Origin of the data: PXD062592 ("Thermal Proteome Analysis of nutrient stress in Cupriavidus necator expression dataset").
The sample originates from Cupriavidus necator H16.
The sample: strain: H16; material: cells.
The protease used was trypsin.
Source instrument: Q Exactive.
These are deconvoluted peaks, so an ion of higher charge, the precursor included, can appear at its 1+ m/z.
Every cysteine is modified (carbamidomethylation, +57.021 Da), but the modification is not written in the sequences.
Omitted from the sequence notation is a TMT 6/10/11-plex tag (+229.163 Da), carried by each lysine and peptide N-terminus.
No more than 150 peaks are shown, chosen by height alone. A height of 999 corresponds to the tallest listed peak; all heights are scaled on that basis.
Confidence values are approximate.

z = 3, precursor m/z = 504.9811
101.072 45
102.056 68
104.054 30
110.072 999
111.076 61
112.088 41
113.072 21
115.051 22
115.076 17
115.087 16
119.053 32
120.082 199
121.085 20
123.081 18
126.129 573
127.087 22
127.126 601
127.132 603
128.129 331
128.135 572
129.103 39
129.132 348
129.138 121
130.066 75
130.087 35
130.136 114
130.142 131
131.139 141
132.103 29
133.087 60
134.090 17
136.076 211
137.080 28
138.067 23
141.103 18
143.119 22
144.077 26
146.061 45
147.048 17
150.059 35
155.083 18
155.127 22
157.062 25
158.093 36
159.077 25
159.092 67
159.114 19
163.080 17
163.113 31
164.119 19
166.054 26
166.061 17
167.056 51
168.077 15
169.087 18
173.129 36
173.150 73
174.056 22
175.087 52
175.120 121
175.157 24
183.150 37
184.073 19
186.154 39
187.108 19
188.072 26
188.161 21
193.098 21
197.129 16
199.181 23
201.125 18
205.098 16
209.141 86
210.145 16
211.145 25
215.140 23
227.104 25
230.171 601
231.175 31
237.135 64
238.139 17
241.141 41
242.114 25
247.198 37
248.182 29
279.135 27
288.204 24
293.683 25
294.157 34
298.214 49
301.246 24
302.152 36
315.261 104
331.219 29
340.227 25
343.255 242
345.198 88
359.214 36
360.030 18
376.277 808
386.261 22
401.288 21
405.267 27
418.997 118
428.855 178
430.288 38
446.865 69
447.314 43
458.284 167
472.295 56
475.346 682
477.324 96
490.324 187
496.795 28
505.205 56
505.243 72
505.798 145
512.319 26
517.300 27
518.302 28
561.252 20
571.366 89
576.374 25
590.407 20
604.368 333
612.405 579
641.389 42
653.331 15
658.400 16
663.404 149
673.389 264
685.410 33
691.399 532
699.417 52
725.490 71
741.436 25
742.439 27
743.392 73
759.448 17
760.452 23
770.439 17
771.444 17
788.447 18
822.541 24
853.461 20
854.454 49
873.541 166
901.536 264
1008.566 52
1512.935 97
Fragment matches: 110.07 (immonium H); 111.08 (immonium H isotope); 120.08 (immonium F); 121.09 (immonium F isotope); 126.13 (reporter); 127.13 (reporter); 127.13 (reporter); 128.13 (reporter); 128.14 (reporter); 129.13 (reporter); 129.14 (reporter); 130.14 (reporter); 130.14 (reporter); 131.14 (reporter); 183.15 (internal PL-CO); 209.14 (internal HV-CO); 210.15 (internal HV-CO isotope); 211.15 (internal PL); 230.17 (intact tag); 231.18 (intact tag isotope); 237.14 (internal HV); 238.14 (internal HV isotope); 315.26 (a1); 343.26 (b1); 376.28 (y1); 475.35 (y2); 490.32 (b2); 576.37 (a3); 604.37 (b3); 612.41 (y3); 663.40 (a4); 673.39 (b4-H2O); 691.40 (b4); 725.49 (y4); 770.44 (b5-H2O); 788.45 (b5); 822.54 (y5); 873.54 (a6); 901.54 (b6); 1512.94 (parent)
Assignment: LFNSPLHVK (0.99)
Mods: only the fixed ones; Chemical formula: C66[13C]8H119N15[15N]2O16; Theoretical neutral mass: 1511.9230 Da; Error: -1.0 ppm; Matched intensity: 70%; Backbone bonds with an ion: 8 of 8; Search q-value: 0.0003; Source protein: sn-glycerol-3-phosphate-binding periplasmic protein UgpB (ugpB, Q0K995); Species: Cupriavidus necator; Peptide ends: one end was not made by the enzyme; Order not fixed by the main ion series: none